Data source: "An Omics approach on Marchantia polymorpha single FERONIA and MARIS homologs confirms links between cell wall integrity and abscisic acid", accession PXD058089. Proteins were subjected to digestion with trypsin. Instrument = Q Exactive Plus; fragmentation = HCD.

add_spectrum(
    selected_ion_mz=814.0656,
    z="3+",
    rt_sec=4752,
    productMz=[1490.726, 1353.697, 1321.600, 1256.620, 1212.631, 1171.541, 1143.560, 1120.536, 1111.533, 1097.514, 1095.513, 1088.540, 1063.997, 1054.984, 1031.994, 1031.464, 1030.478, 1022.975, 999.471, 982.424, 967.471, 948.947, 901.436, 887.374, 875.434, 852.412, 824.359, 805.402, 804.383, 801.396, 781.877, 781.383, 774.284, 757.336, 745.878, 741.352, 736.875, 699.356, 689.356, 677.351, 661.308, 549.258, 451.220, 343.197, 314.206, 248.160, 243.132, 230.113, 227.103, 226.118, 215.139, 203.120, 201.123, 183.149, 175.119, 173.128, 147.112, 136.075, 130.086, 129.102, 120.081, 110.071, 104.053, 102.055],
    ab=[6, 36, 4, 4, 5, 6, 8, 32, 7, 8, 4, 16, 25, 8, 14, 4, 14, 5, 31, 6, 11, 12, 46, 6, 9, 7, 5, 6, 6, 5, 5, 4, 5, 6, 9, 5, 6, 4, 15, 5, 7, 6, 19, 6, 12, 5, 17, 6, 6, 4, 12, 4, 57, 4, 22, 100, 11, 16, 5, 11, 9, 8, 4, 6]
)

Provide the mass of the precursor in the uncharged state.
Take the m/z, subtract 1.00728, multiply what remains by 3, and you get 2439.175 Da.

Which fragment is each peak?
y1+ +R at 175.119 | y6+ at 689.356 | y7+ +D at 804.383 | y8+ +P at 901.436 | y8++ at 451.220 | y9+ +E at 1030.478 | y10+ +L at 1143.560 | y12+ +PL at 1353.697 | y12++ at 677.351 | y13++ +H at 745.878 | y15++ +MQ at 875.434 | y16++ +M(ox) at 948.947 | y17++ +T at 999.471 | y18++ +E at 1063.997 | y19++ +L at 1120.536 | b2+ +SI at 201.123 | b3+ +L at 314.206 | y13-H2O++ at 736.875 | y14-NH3++ at 801.396 | y17-CH4SO++ at 967.471 | y18-CH4SO++ at 1031.994 | y18-H2O++ at 1054.984 | y19-CH4SO++ at 1088.540 | y19-H2O++ at 1111.533 | a2+ at 173.128 | internal LE-CO at 215.139 | internal EP at 227.103 | internal LE at 243.132 | E immonium at 102.055 | M immonium at 104.053 | H immonium at 110.071

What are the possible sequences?
SILETM(ox)MQHPLLEPDSAQIDR - probable; SILETMM(ox)QHPLLEPDSAQIDR - unlikely

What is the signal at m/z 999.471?
m/z 999.471: y17++, the last 17 residues (TMMQHPLLEPDSAQIDR), charge 2+.

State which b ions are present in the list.
b2 and b3.

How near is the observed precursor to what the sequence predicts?
-1.0 ppm, based on a calculated m/z of 814.0664.

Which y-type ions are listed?
y1, y6, y7, y8, y9, y10, y12, y13, y15, y16, y17, y18 and y19.